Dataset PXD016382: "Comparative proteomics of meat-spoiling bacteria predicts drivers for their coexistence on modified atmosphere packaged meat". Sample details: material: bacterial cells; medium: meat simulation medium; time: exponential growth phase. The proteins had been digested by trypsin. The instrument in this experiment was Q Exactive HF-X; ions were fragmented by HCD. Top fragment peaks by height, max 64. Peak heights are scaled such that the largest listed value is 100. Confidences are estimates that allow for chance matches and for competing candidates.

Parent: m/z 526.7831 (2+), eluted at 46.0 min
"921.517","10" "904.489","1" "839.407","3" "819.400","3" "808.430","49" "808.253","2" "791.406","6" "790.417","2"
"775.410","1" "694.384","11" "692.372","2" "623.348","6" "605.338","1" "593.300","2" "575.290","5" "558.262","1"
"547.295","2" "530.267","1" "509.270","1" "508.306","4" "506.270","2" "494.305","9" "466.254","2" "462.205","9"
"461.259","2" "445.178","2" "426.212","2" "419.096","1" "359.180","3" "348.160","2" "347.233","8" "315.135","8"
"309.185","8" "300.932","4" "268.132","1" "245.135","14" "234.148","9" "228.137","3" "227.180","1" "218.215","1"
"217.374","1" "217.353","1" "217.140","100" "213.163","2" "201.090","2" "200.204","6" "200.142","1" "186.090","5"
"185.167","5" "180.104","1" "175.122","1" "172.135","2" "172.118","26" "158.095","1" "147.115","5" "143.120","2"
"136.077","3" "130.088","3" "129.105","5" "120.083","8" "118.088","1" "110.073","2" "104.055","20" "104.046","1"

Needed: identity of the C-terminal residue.
Lysine, symbol K.

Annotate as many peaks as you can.
y1 +K (147.115) | y2 +S (234.148) | y3 +L (347.233) | y4 +F (494.305) | y5 +E (623.348) | y6 +A (694.384) | y7 +N (808.430) | y8 +I (921.517) | y8 2+ (461.259) | b2 +MI (245.135) | b3 +N (359.180) | y1-H2O (129.105) | y1-NH3 (130.088) | y5-H2O (605.338) | y7-H2O (790.417) | y7-NH3 (791.406) | y8-NH3 (904.489) | a2 (217.140) | NA-CO internal (158.095) | NA internal (186.090) | IN-CO internal (200.142) | AE internal (201.090) | IN internal (228.137) | NAE internal (315.135) | AEF internal (348.160) | NAEF internal (462.205) | imm M (104.055) | imm F (120.083)

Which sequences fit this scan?
1. MINAEFLSK 99%